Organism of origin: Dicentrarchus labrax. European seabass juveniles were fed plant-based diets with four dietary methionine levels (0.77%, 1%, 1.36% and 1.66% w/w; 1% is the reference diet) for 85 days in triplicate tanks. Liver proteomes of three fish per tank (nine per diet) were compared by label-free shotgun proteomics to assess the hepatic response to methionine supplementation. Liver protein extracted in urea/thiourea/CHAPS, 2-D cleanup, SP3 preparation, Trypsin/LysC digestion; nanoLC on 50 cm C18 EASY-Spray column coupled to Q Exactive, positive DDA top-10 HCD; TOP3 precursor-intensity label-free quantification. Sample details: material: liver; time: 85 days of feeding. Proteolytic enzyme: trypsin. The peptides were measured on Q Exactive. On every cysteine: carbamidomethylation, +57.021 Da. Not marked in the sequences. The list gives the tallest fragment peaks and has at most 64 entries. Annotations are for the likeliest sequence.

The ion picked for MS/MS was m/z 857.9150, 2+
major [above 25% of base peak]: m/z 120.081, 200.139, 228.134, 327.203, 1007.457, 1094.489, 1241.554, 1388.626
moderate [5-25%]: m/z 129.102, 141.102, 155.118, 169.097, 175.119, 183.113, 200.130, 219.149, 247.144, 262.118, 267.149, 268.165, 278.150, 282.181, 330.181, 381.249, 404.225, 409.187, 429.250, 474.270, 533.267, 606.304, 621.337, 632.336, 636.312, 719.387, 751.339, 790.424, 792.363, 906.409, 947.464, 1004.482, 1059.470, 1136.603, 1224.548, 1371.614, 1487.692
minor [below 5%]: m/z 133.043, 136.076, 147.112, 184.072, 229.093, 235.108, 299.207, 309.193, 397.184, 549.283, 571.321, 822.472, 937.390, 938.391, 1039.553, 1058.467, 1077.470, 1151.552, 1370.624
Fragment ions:
  228.13 b2
  200.14 a2
  1094.49 y10
  327.20 b3
  1388.63 y12
  1241.55 y11
  120.08 immonium F
  1007.46 y9
  906.41 y8
  404.23 y4
  1487.69 y13
  219.15 VF-CO internal
  175.12 y1
  247.14 VF internal
  533.27 y5
  632.34 y6
  792.36 y7
  474.27 b4
  330.18 y3-NH3
  621.34 b5
  299.21 a3
  1370.62 y12-H2O
  309.19 b3-H2O
  1077.47 y10-NH3
  133.04 immonium C(cam)
  235.11 FS internal
First choice: NIVFFSTNCVEGTAR
Probability correct: 0.99
Modified residues: only the fixed ones; Molecular formula: C74H115N21O24S; Matched intensity: 72%; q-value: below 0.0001; Protein match: Sodium/potassium-transporting ATPase subunit alpha (A0A0H4U807); Species: Dicentrarchus labrax; Precursor neutral mass: 1713.815 Da